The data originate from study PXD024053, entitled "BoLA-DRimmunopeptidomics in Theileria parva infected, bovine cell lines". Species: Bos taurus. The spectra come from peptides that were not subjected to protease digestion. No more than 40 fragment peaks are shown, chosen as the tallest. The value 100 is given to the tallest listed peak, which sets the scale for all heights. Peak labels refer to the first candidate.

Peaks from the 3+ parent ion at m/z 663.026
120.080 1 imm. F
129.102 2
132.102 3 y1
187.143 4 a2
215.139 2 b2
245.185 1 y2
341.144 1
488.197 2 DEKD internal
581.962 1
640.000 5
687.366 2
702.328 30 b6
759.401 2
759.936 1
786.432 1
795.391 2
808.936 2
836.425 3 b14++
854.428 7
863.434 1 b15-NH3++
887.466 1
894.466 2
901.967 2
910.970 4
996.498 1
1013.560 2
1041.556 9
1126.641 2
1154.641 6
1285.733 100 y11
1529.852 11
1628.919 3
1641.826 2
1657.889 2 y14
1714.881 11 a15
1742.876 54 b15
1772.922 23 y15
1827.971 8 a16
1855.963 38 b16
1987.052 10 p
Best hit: TLDEKDPRRLFEGNALL, probability 90%
Modifications: none
Chemical formula: C87H143N25O28
Monoisotopic mass: 1986.0534 Da
Cleavages seen: 6 of 16
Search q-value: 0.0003
Protein's organism: Bos taurus
Neutral mass: 1986.056 Da
Order not fixed by the main ion series: T1-L2, E4-D6, P7-N14